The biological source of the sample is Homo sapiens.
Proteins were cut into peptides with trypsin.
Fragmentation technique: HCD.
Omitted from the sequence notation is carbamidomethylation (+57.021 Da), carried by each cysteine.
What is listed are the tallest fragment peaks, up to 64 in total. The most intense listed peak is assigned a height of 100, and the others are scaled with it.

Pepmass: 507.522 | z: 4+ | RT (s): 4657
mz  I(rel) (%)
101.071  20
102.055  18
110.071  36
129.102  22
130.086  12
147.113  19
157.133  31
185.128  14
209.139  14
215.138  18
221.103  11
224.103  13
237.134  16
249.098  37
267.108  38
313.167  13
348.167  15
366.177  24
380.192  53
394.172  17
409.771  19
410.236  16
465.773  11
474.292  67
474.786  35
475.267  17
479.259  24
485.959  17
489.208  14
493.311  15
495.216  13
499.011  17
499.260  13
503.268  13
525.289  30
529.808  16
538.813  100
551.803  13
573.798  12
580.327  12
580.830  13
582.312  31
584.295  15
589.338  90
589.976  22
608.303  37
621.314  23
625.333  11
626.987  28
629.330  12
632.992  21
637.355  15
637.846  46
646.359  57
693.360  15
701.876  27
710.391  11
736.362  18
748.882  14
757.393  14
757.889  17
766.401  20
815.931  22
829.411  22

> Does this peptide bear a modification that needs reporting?
Modifications to report: none.

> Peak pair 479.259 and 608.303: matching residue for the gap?
With a residue mass of 129.043, glutamate (E) matches the gap of 129.044.

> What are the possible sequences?
1. IEHVEQNTEEFLRVRK - near certain

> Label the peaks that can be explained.
m/z 538.813: y8(2+)
m/z 589.338: y9(2+)
m/z 474.292: y7(2+)
m/z 646.359: y10(2+)
m/z 380.192: b3
m/z 637.846: y10-NH3(2+)
m/z 267.108: int. EH
m/z 608.303: b5
m/z 249.098: int. EH-H2O
m/z 110.071: immonium H
m/z 701.876: y11-NH3(2+)
m/z 366.177: int. EHV
m/z 479.259: b4
m/z 129.102: y1-H2O
m/z 815.931: y13-NH3(2+)
m/z 766.401: y12-NH3(2+)
m/z 101.071: immonium Q
m/z 409.771: y6(2+)
m/z 147.113: y1
m/z 215.138: a2
m/z 736.362: b6
m/z 102.055: immonium E
m/z 529.808: y8-H2O(2+)
m/z 237.134: int. HV
m/z 348.167: int. EHV-H2O
m/z 637.355: y10-H2O(2+)
m/z 209.139: int. HV-CO
m/z 495.216: int. EHVE
m/z 580.830: y9-NH3(2+)
m/z 503.268: parent-NH3(4+)
m/z 130.086: y1-NH3
m/z 580.327: y9-H2O(2+)
m/z 710.391: y11(2+)

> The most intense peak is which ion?
m/z: 538.813 | Ion: y8(2+) | Description: the last 8 residues (EEFLRVRK), charge 2+